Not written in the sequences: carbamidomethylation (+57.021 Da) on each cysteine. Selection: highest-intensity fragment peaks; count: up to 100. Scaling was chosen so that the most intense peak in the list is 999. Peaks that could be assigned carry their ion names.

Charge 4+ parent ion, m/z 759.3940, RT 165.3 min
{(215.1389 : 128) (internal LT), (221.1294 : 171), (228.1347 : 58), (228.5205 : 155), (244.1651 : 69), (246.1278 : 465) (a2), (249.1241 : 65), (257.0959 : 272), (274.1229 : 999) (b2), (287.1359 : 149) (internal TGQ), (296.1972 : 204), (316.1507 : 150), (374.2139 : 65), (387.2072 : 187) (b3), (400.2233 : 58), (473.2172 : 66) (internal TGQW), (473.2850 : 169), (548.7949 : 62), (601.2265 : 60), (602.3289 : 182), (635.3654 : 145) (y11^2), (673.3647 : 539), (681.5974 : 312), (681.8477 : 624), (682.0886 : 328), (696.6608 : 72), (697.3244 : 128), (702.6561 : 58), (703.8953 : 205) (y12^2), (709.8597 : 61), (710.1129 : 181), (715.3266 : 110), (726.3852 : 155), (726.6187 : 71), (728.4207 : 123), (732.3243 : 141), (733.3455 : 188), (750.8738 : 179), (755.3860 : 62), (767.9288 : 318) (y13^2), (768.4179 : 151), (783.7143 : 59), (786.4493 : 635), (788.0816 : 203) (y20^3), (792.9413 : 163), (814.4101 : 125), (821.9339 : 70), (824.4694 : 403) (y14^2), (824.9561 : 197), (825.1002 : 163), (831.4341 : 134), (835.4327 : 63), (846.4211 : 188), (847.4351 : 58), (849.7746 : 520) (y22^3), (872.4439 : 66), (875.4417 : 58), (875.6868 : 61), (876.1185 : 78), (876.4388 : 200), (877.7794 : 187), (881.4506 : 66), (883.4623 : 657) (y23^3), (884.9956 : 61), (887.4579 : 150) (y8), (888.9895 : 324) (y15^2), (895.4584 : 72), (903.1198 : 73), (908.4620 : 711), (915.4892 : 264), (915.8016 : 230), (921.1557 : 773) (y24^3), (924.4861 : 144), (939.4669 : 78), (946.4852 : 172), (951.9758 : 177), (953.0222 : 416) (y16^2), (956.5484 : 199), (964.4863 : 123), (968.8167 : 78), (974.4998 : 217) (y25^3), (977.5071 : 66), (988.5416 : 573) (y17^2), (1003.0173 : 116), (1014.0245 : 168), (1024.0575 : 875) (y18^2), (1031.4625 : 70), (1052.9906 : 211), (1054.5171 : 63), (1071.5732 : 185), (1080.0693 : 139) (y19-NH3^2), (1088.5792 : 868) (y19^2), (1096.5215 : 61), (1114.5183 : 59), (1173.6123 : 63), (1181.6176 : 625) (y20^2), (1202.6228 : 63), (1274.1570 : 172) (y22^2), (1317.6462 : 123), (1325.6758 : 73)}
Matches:
1. LCLTGQWEAAQELQHRLIEPNTAVTR (prob. 0.99)
Precursor mass error: +0.5 ppm
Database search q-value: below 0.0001
Protein: 4-hydroxy-2-oxoglutarate aldolase, mitochondrial (Hoga1, Q9DCU9)
Protein positions: 250-275

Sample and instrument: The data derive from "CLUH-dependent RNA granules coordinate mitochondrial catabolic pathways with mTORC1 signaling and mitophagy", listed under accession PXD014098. Sample species: Mus musculus. Proteolysis was carried out with trypsin. The measurements used Q Exactive as the mass spectrometer and HCD for fragmentation.